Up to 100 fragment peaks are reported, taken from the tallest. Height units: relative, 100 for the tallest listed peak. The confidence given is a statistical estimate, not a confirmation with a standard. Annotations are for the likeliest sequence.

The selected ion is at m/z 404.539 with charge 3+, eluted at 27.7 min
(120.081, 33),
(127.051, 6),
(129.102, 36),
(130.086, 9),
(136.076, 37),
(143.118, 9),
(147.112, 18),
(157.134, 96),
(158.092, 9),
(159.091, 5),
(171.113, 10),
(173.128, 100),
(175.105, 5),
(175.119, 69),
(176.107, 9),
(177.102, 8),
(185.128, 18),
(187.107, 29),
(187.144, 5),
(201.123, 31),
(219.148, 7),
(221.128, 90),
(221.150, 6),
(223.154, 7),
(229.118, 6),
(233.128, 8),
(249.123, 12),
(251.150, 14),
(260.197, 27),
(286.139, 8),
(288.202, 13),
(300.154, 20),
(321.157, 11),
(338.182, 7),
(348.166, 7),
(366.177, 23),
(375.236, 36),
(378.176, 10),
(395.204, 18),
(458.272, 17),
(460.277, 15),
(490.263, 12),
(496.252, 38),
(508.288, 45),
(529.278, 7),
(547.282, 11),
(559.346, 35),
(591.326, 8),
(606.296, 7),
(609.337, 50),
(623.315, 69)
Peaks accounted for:
* 158.092 = y1-NH3
* 175.119 = y1
* 201.123 = a2
* 229.118 = b2
* 288.202 = y2
* 338.182 = a3
* 348.166 = b3-H2O
* 366.177 = b3
* 375.236 = y3
* 490.263 = y4
* 547.282 = y5
Top hit: DLHIGEGDSIR
Match probability: 0.99
PTMs: none
Chemical formula: C50H82N16O19
Share of listed intensity explained: 19%
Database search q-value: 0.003
Peptide ends: one end was not made by the enzyme
Order taken from the database: D1-L2, I4-E6

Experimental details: Taxon: Mus musculus. Cleavage enzyme: trypsin. For these measurements the instrument was Q Exactive HF and fragmentation was done by HCD.